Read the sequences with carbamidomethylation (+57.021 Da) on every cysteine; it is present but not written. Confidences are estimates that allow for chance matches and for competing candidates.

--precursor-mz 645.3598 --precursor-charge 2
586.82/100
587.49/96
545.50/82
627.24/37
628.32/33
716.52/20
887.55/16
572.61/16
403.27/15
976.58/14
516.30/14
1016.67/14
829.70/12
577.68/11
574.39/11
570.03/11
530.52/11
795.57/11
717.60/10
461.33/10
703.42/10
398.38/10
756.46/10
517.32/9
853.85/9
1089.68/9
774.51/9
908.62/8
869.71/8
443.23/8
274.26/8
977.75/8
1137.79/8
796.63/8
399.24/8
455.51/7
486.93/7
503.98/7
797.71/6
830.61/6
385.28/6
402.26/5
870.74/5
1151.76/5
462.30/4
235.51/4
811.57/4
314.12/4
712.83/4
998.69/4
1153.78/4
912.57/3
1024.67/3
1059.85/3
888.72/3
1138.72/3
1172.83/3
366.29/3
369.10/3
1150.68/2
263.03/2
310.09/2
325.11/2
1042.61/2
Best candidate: SIIM(ox)LEALERV [very strong, 99%]
Modifications: oxidation on M4
Calculated monoisotopic mass: 1288.7061 Da
Precursor error: -0.8 ppm
Matched intensity: 62%
Backbone bonds with an ion: 9 of 10
Observed mass: 1288.705 Da
Peptide ends: one end was not made by the enzyme
Order not shown by the fragments: S1-I2
What each peak is: 274.26 -> y2, 403.27 -> y3, 516.30 -> y4, 587.49 -> y5, 716.52 -> y6, 976.58 -> y8, 1089.68 -> y9, 545.50 -> y9++, 314.12 -> b3, 461.33 -> b4, 574.39 -> b5, 703.42 -> b6, 774.51 -> b7, 887.55 -> b8, 1016.67 -> b9, 1172.83 -> b10, 586.82 -> b10++, 385.28 -> y3-H2O, 811.57 -> y7-H2O, 443.23 -> b4-H2O, 756.46 -> b7-H2O, 998.69 -> b9-H2O, 462.30 -> b4 M+1, 717.60 -> y6 M+1, 888.72 -> b8 M+1, 977.75 -> y8 M+1

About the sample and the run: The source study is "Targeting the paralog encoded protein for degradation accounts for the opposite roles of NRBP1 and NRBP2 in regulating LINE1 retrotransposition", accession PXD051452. Derived from Homo sapiens. The sample: strain: MCF-7; material: cells; extract: immunoprecipitate, in-gel trypsin digest. The protease here was trypsin. The fragment scans are low resolution (about ±0.5 m/z).